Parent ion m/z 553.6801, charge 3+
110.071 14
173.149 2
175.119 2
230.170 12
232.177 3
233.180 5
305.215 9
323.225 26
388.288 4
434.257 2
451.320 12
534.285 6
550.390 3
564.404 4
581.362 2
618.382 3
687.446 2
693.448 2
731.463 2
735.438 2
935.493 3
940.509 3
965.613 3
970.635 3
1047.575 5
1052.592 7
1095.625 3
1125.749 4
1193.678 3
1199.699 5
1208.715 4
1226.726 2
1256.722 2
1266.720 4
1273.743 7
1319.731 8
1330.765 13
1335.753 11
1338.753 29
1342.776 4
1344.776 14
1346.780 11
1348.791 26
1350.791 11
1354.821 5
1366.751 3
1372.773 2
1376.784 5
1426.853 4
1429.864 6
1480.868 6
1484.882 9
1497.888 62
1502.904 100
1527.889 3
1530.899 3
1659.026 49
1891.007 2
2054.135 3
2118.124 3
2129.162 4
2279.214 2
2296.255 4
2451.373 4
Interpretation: [TMTpro]-GGDK[TMTpro]ELK[TMTpro]
Confidence in the match: 0.90
Next best: -
Chemical formula: C55[13C]21H130N12[15N]6O21
Calculated mass: 1658.0185 Da
Matched intensity: 16%
Bonds covered: 4 of 6
Species: Rattus norvegicus
Precursor neutral mass: 1658.018 Da
Order taken from the database: G1-D3
Identified fragments:
- 305.215: tag ion
- 451.320: y1
- 534.285: b3
- 564.404: y2
- 693.448: y3
- 1095.625: b5
- 1125.749: y4
- 1208.715: b6
- 1659.026: p

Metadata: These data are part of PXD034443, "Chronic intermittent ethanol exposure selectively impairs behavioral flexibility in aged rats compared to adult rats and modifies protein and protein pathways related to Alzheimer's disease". The sample is from Rattus norvegicus. Conditions of this sample: material: hippocampus; time: young adult (8 weeks old at start); tmt mix: ethanol gavage and water gavage rats; fraction: 5. The peptides come from proteins digested with trypsin. The measurements were made on Q Exactive HF.